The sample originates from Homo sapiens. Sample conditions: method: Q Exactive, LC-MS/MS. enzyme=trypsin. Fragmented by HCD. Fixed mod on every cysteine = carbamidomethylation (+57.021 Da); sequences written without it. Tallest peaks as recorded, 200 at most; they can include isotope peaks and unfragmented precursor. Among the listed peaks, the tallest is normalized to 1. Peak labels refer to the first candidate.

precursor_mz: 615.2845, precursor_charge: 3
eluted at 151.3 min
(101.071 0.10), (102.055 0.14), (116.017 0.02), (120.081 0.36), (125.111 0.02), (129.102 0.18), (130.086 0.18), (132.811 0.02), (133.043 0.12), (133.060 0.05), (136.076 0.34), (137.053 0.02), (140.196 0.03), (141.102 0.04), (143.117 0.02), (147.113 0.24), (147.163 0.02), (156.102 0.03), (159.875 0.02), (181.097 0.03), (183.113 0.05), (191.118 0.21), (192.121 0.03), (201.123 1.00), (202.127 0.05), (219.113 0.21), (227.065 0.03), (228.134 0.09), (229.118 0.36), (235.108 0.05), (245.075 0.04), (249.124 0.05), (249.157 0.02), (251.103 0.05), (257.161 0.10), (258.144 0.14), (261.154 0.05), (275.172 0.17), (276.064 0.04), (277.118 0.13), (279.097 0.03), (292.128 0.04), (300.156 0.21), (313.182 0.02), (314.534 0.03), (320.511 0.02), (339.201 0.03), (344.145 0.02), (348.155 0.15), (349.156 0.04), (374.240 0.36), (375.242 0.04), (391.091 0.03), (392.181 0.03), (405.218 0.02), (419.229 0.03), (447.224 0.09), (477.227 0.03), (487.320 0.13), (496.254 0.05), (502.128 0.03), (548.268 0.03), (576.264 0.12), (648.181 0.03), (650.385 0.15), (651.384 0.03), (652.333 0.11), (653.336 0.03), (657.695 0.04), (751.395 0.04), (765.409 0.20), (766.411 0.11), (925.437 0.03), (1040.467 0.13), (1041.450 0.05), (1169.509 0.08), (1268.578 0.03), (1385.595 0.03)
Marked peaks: 147.113 is y1; 275.172 is y2; 374.240 is y3; 487.320 is y4; 650.385 is y5; 765.409 is y6; 925.437 is y7; 1040.467 is y8; 1169.509 is y9; 1268.578 is y10; 229.118 is b2; 300.156 is b3; 447.224 is b4; 576.264 is b5; 129.102 is y1-H2O; 130.086 is y1-NH3; 257.161 is y2-H2O; 258.144 is y2-NH3; 201.123 is a2; 419.229 is a4; 548.268 is a5; 191.118 is internal AF-CO; 219.113 is internal AF; 227.065 is internal ED-H2O; 228.134 is internal VQ; 245.075 is internal ED; 249.124 is internal FE-CO; 251.103 is internal DY-CO; 276.064 is internal DC; 277.118 is internal FE; 279.097 is internal DY; 344.145 is internal VED; 348.155 is internal AFE; 391.091 is internal DCD; 392.181 is internal DYI; 101.071 is Q immonium; 102.055 is E immonium; 120.081 is F immonium; 133.043 is C(cam) immonium; 136.076 is Y immonium; 192.121 is internal AF-CO iso1; 202.127 is a2 iso1; 349.156 is internal AFE iso1; 375.242 is y3 iso1; 651.384 is y5 iso1; 766.411 is y6 iso1
Putative peptide: DIAFEVEDCDYIVQK
Confidence: 0.99
Mods: only the fixed ones; Formula: C81H122N18O29S; Precursor mass error: -1.6 ppm; Matched intensity: 85%; Bond coverage: 13 of 14; Neutral mass: 1842.832 Da